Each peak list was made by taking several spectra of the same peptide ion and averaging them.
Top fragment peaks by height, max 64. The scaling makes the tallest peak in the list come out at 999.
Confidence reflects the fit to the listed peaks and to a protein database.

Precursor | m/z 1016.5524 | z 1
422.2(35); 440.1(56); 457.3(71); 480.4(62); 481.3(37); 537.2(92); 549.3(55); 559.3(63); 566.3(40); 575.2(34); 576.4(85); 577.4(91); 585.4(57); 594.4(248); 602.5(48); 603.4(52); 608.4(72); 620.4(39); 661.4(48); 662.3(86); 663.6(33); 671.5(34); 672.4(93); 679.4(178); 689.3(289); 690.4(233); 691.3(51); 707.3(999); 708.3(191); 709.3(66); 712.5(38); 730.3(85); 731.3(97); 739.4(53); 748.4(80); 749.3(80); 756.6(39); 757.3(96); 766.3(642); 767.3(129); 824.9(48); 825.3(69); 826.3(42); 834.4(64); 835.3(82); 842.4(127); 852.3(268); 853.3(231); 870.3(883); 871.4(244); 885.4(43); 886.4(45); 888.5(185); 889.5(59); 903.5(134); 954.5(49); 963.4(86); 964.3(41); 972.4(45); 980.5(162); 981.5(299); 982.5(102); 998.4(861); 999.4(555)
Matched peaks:
537.2	y4
766.3	y7 +GTA
707.3	b7
870.3	b8 +Y
749.3	y7-NH3
689.3	b7-H2O
852.3	b8-H2O
679.4	a7
842.4	a8
998.4	precursor-H2O
708.3	b7 13C
767.3	y7 13C
871.4	b8 13C
Best hit: IHGTANIYK [0.99]
Chemical formula: C46H73N13O13
Explained intensity: 52%
Protein match: Uncharacterized protein YahO (yahO, P75694)
Position in protein: 81-89

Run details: Source species: Escherichia coli. The spectra were recorded with CID fragmentation. Fragment m/z values are accurate only to about 0.5.